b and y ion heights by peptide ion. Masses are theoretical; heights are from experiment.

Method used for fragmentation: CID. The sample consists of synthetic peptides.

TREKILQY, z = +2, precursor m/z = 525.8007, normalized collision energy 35
[182.08,11] y1|[258.16,9] b2|[310.14,19] y2|[314.69,3] b5^2|[371.23,11] b6^2|[387.20,9] b3|[423.22,13] y3|[435.26,44] b7^2|
[475.28,4] y7^2|[515.29,22] b4|[536.31,1] y4|[628.38,51] b5|[664.40,4] y5|[741.46,100] b6|[793.45,9] y6|[869.52,10] b7

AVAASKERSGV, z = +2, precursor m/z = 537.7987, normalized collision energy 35
[171.11,8] b2|[242.15,15] b3|[313.19,6] b4|[338.19,2] y6^2|[381.71,11] y7^2|[400.22,7] b5|[407.23,8] b8^2|[417.23,25] y8^2|
[418.24,10] y4|[450.75,8] b9^2|[452.75,100] y9^2|[479.26,6] b10^2|[502.28,9] y10^2|[528.31,5] b6|[547.28,22] y5|[657.36,4] b7|
[675.38,17] y6|[762.41,44] y7|[813.46,2] b8|[833.45,21] y8|[904.48,29] y9

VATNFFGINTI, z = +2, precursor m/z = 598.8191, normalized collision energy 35
[233.15,4] y2|[272.16,1] b3|[347.19,20] y3|[386.20,5] b4|[460.28,2] y4|[517.30,24] y5|[533.27,100] b5|[664.37,33] y6|
[680.34,26] b6|[737.36,4] b7|[811.43,5] y7|[850.45,34] b8|[925.48,3] y8|[964.49,6] b9|[1065.54,10] b10

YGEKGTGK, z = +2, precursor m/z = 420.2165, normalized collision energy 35
[147.11,15] y1|[204.13,13] y2|[221.09,47] b2|[245.65,1] y5^2|[268.13,1] b5^2|[305.18,7] y3|[310.17,7] y6^2|[318.65,2] b6^2|
[338.68,64] y7^2|[347.16,2] b7^2|[350.13,21] b3|[362.20,56] y4|[478.23,11] b4|[490.30,51] y5|[535.25,20] b5|[619.34,49] y6|
[636.30,14] b6|[676.36,100] y7|[693.32,30] b7

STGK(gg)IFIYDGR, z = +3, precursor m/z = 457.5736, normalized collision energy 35
[189.09,8] b2|[232.14,9] y2|[255.62,16] y4^2|[301.17,3] b5^2|[312.16,23] y5^2|[347.17,23] y3|[374.70,19] b6^2|[385.70,16] y6^2|
[431.25,51] b7^2|[442.24,5] y7^2|[488.25,4] b4|[510.23,100] y4|[512.78,8] b8^2|[563.31,2] y8^2|[570.29,4] b9^2|[591.82,54] y9^2|
[601.33,13] b5|[623.31,30] y5|[642.34,1] y10^2|[748.40,16] b6|[770.38,5] y6|[861.48,6] b7

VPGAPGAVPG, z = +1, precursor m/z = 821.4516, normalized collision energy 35
[272.16,19] y3|[325.19,13] b4|[343.20,2] y4|[422.24,1] b5|[479.26,8] b6|[497.27,78] y6|[550.30,100] b7|[568.31,4] y7|
[625.33,3] y8|[722.38,13] y9

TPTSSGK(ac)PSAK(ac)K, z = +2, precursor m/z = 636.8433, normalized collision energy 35
[199.11,3] b2|[300.16,3] b3|[317.22,10] y2|[351.18,3] b7^2|[387.19,3] b4|[388.26,5] y3|[443.75,2] y8^2|[474.22,5] b5|
[475.29,4] y4|[487.27,1] y9^2|[531.24,2] b6|[537.79,10] y10^2|[572.34,100] y5|[586.32,22] y11^2|[701.35,24] b7|[742.45,7] y6|
[798.40,2] b8|[799.47,20] y7|[885.43,3] b9|[886.50,21] y8|[956.47,9] b10|[973.53,17] y9|[1074.58,12] y10|[1126.57,2] b11